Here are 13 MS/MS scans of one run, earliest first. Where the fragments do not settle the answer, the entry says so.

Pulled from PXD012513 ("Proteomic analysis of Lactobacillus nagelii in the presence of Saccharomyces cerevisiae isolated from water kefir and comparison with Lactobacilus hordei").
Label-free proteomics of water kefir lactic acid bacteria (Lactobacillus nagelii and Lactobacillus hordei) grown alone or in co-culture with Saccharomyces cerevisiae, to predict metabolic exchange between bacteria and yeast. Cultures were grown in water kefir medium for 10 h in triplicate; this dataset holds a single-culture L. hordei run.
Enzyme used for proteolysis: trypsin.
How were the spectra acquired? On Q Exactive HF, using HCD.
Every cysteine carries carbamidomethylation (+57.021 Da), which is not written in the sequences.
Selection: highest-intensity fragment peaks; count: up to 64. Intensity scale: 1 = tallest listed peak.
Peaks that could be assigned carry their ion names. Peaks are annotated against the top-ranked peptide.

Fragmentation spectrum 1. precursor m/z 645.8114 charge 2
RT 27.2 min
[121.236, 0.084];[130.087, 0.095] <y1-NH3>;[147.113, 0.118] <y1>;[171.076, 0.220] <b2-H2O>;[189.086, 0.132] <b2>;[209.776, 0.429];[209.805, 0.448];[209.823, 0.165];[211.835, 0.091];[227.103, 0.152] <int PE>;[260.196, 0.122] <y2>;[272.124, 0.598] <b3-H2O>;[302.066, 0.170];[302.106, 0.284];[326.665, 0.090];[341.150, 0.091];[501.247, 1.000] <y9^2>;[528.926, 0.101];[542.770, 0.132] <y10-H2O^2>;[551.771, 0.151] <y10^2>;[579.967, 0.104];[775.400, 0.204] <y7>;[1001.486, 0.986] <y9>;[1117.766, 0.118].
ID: STTPENGSQEIK
Probability: 90%

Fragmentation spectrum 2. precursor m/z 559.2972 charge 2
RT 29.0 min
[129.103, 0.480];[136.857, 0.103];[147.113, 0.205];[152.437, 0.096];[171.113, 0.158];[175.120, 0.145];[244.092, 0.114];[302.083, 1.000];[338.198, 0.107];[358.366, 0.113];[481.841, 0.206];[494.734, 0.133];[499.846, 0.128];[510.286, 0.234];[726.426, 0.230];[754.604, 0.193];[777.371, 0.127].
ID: not identified

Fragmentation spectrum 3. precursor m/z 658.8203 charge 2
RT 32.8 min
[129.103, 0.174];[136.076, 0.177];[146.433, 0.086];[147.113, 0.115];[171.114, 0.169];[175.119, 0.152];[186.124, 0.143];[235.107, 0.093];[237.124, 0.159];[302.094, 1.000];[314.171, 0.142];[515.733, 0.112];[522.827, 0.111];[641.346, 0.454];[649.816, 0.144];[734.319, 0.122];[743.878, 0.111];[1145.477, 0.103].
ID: no reliable match

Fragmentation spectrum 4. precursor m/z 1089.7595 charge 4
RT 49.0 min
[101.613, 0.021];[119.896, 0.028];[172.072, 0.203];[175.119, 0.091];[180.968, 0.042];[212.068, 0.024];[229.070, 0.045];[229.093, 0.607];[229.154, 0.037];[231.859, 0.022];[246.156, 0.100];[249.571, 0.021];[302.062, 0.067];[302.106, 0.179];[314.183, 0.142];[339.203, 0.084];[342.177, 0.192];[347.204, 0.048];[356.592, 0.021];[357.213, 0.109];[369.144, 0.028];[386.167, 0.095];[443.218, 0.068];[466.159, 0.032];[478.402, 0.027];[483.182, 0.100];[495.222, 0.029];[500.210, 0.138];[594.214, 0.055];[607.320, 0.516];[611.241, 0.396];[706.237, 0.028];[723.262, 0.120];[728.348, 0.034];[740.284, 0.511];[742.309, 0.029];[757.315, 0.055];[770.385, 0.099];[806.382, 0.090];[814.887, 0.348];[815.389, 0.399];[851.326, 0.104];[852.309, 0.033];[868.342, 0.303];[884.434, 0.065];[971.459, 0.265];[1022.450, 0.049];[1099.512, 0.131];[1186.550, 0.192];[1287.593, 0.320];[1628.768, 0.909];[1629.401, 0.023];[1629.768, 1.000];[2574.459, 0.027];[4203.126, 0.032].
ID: unidentified

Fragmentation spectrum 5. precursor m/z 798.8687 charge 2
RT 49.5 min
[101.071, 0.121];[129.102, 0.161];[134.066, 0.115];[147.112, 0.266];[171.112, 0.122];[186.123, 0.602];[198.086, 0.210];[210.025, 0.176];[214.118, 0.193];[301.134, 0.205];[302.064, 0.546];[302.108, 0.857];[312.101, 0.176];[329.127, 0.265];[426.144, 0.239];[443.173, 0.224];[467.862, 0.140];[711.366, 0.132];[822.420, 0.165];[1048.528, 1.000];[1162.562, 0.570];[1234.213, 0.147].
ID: no reliable match

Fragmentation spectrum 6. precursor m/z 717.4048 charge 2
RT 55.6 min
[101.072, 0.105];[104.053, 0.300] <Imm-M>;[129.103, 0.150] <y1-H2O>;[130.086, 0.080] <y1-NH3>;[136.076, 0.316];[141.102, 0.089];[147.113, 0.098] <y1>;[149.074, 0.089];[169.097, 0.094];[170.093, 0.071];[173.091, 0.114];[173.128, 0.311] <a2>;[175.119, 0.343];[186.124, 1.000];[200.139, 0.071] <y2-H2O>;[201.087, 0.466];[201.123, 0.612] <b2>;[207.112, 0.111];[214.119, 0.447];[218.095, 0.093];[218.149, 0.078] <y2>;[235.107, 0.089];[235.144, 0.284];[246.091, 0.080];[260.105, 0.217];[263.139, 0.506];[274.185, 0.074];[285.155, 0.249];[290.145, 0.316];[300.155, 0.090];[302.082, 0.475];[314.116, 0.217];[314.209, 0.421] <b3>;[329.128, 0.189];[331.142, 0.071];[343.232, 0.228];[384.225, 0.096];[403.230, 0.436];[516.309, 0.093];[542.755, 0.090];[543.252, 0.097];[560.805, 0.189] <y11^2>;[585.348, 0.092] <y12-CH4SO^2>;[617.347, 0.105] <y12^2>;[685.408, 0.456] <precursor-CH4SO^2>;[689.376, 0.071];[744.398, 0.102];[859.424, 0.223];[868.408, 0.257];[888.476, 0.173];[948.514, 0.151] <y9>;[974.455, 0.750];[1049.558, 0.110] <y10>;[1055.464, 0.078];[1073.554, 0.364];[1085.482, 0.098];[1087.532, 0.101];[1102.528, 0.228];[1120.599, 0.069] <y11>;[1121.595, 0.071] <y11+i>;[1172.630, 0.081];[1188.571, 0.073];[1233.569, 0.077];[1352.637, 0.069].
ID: SLLATGGVKEM[Oxidation]LAK
Probability: 85%
Likely also present: EAMQDDNNILDR (2+), giving 175.119 y1, 201.087 b2, 290.145 y2, 403.230 y3, 744.398 y6, 859.424 y7, 974.455 y8

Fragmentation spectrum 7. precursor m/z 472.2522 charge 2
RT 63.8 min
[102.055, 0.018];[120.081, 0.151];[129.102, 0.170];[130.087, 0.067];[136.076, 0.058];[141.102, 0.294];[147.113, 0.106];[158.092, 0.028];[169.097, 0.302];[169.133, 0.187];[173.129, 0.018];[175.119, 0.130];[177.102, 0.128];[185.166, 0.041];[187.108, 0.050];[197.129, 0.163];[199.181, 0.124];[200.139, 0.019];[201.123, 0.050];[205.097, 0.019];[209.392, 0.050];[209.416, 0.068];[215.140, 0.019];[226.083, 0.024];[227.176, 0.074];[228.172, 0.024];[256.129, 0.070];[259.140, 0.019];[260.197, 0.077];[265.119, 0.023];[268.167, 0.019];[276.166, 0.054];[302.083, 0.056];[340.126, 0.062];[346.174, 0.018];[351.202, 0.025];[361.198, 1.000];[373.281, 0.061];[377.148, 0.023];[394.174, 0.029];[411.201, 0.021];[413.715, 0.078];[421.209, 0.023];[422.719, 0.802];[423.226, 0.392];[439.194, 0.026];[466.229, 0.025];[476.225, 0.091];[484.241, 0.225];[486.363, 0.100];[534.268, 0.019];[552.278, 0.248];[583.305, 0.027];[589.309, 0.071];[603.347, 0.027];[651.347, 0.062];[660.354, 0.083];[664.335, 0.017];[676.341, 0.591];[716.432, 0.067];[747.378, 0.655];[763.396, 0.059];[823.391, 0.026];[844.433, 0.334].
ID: unidentified

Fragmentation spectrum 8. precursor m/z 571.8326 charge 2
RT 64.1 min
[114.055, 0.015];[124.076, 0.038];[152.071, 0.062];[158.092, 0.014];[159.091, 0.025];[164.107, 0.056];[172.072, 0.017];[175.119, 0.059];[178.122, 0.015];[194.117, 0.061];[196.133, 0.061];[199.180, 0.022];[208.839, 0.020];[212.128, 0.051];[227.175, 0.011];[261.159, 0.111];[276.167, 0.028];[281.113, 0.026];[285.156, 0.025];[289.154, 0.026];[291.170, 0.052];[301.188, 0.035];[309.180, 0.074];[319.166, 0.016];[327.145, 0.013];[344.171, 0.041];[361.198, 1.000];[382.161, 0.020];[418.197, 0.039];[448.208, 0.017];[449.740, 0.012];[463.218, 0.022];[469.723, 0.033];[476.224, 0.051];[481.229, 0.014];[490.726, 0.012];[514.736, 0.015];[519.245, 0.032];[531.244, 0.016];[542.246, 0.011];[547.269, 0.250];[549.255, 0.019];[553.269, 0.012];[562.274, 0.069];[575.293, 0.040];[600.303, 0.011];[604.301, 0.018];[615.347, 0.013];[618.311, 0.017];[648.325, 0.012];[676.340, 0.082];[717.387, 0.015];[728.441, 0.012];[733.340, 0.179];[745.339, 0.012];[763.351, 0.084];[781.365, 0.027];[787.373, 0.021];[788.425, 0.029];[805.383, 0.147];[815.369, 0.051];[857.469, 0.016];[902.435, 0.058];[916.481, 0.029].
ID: unidentified

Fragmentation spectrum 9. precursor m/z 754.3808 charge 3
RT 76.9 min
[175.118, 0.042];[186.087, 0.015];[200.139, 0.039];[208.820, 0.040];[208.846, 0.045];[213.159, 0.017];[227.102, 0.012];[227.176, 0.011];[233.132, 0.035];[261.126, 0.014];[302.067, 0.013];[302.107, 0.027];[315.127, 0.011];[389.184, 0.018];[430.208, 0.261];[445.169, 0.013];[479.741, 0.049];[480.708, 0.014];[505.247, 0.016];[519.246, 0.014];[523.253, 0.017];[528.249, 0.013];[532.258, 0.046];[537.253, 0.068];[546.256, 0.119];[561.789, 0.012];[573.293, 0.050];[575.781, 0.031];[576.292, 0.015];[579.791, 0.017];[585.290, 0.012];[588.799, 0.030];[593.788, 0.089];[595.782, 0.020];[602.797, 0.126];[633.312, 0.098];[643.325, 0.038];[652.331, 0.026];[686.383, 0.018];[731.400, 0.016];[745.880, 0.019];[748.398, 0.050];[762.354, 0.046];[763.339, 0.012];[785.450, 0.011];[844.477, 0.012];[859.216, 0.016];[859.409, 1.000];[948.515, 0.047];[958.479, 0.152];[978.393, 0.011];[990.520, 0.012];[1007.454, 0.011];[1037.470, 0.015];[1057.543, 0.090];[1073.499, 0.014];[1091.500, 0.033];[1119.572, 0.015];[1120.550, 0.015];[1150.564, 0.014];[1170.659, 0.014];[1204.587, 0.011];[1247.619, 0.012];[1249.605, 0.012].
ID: no reliable match

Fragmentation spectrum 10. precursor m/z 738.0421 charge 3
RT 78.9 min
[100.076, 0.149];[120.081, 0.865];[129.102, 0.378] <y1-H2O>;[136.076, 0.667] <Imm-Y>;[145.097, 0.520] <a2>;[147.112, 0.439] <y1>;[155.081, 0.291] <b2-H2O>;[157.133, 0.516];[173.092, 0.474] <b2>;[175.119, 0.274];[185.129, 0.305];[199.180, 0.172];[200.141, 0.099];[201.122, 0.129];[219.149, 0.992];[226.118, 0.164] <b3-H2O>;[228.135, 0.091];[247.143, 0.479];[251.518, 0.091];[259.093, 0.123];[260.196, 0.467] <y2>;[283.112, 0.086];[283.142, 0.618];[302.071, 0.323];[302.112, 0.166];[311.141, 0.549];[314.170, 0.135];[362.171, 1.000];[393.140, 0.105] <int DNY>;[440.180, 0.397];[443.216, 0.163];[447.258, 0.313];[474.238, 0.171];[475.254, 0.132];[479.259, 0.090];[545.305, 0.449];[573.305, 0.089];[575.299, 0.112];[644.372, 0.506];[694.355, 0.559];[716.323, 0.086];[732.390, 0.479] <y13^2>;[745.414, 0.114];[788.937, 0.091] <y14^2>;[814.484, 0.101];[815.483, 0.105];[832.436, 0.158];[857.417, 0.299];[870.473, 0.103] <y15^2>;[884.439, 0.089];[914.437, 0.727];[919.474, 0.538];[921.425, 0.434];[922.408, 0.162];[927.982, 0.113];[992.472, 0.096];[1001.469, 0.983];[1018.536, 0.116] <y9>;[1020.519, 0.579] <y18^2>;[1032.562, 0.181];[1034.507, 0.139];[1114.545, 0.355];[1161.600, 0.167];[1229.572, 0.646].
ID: ATADNYLGPYKSETLNVDLK
Probability: 90%
Likely also present: FVDLSGYGGTNFAK (2+), giving 247.143 b2, 362.171 b3, 475.254 b4, 479.259 y4, 694.355 y7, 857.417 y8, 914.437 y9, 1001.469 y10, 1229.572 y12

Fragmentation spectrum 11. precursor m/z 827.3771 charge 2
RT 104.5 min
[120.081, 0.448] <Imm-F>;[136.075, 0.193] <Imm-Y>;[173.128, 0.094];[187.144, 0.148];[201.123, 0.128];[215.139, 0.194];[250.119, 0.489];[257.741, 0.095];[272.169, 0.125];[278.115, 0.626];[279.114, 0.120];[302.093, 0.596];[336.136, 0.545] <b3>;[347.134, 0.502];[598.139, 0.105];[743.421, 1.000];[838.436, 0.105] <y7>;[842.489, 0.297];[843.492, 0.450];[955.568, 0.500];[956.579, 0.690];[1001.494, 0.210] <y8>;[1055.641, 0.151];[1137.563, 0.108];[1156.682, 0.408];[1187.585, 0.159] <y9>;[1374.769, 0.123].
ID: MGFMWYTQELGYK
Probability: 80%

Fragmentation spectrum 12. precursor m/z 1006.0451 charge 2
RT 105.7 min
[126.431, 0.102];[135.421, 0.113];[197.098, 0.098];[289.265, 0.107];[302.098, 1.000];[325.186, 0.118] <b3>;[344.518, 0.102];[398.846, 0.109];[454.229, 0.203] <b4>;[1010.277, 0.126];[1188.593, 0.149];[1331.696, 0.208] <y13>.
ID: PNIEIINSGLATTVQDLGR
Probability: 60%

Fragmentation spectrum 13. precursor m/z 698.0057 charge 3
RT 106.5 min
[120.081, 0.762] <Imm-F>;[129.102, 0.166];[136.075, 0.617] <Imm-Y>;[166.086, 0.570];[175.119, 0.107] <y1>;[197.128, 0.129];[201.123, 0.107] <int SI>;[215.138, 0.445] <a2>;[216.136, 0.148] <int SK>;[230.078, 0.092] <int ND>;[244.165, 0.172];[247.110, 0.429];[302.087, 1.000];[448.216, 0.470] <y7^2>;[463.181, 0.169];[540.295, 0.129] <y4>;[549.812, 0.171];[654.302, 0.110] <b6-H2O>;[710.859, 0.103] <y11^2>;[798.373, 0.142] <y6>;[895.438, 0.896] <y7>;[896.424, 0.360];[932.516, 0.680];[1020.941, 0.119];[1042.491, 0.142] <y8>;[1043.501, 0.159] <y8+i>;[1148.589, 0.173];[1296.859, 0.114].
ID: ELNDSISKYFPEEAFFR
Probability: 90%